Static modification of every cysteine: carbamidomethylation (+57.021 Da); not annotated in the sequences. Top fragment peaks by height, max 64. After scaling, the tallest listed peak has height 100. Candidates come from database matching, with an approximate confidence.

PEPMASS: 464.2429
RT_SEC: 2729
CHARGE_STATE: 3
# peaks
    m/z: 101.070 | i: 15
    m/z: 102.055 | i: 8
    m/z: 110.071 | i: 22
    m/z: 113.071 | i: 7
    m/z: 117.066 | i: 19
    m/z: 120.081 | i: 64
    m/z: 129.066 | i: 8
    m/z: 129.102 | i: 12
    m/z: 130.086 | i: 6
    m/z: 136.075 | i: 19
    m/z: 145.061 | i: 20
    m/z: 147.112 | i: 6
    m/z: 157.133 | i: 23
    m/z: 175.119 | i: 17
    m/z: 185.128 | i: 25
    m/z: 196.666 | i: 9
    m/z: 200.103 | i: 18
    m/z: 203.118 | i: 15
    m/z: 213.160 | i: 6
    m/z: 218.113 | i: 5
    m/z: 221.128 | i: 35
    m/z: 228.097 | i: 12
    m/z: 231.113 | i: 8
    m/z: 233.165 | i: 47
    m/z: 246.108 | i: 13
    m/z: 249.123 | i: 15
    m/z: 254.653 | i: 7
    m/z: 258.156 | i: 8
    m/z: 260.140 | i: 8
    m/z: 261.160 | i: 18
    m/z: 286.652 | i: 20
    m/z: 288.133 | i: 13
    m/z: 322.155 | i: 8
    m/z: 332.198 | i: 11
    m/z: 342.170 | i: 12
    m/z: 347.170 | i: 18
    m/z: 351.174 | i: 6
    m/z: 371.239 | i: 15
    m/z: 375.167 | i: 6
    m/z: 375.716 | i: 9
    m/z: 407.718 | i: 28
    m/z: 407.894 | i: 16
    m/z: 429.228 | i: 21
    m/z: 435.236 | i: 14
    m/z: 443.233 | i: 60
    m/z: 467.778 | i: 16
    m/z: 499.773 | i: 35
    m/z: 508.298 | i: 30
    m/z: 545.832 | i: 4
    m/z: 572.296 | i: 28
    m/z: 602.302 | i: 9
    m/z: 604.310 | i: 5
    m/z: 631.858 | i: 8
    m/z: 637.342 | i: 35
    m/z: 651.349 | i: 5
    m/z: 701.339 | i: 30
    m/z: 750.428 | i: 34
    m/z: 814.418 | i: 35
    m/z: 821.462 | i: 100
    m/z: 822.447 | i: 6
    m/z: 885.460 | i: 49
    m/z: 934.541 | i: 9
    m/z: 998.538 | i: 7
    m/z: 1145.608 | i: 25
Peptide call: SGTFIALEHLM[+15.9949]R [near certain]
Formula: C61H99N17O18S
Theoretical neutral mass: 1389.7075 Da
Precursor mass error: -0.4 ppm
Matched intensity: 81%
Bonds covered: 10 of 11
Protein match: Uncharacterized protein (SMACR_03698, A0A8S8ZW56)
Protein positions: 445-456
Observed mass: 1389.707 Da
Order taken from the database: S1-G2
Annotated peaks: {"E immonium": 102.055, "H immonium": 110.071, "a2": 117.066, "F immonium": 120.081, "b2": 145.061, "IA-CO internal": 157.133, "y1": 175.119, "IA internal": 185.128, "a3": 218.113, "TF-CO internal": 221.128, "b3-H2O": 228.097, "TF-H2O internal": 231.113, "FI-CO internal": 233.165, "b3": 246.108, "TF internal": 249.123, "y4-CH4SO++": 254.653, "y2-CH4SO": 258.156, "FI internal": 261.160, "y4++": 286.652, "y2": 322.155, "FIA internal": 332.198, "y5-H2O++": 342.170, "y5++": 351.174, "y3-CH4SO": 371.239, "b4-H2O": 375.167, "y6-CH4SO++": 375.716, "y6++": 407.718, "y3": 435.236, "y7++": 443.233, "y8-CH4SO++": 467.778, "y8++": 499.773, "y4-CH4SO": 508.298, "y4": 572.296, "y5-CH4SO": 637.342, "y5": 701.339, "y6-CH4SO": 750.428, "y6": 814.418, "y7-CH4SO": 821.462, "y7": 885.460, "y8-CH4SO": 934.541, "y8": 998.538, "y9": 1145.608}

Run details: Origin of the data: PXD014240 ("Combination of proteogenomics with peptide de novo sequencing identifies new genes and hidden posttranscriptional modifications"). The sample analysed here came from Sordaria macrospora. Sample conditions: strain: R19027 (wild type); genotype: wild type; genome: PRJNA391581; material: mycelium; time: 7 days; medium: BMM liquid medium; method: trypsin digestion, pH 8. The proteins underwent trypsin digestion.